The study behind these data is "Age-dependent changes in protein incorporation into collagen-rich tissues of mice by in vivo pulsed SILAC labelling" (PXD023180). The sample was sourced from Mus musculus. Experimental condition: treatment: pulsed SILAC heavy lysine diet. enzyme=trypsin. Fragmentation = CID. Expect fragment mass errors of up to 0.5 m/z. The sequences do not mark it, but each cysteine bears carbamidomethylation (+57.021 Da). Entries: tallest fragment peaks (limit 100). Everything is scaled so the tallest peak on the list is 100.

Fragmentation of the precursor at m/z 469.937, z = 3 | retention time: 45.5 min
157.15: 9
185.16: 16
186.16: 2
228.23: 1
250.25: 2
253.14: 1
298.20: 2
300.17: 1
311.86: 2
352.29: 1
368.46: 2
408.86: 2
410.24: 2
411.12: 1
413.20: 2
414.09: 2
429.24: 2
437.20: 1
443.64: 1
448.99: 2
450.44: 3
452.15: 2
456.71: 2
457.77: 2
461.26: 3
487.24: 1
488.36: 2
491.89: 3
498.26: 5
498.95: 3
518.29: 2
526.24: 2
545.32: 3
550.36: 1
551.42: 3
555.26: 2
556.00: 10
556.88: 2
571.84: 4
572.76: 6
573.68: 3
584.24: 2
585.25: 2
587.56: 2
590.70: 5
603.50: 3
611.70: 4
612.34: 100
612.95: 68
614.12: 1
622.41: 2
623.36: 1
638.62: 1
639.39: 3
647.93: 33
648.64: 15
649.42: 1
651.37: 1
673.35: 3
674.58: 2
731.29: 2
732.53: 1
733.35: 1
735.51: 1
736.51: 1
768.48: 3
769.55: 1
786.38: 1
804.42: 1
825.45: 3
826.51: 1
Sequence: LALDMEIATYK[+6.0201]K[+6.0201]
Match probability: 99%
Alternatives: none
Mods: a heavy SILAC label on K11 and a heavy SILAC label on K12; Theoretical neutral mass: 1406.7882 Da; Explained intensity: 50%; Bonds covered: 8 of 11; Protein match: Keratin, type II cytoskeletal 1 (Krt1, P04104); Protein positions: 481-492; Taxon: Mus musculus; Precursor neutral mass: 1406.789 Da; Order not shown by the fragments: M5-E6, Y10-K12
Peak annotations:
612.34	y10^2
647.93	y11^2
185.16	b2
556.00	y9^2
157.15	a2
498.26	y8^2
551.42	y4
450.44	y3
673.35	b6
622.41	y5
429.24	b8^2
526.24	b5-H2O
298.20	b3
413.20	b4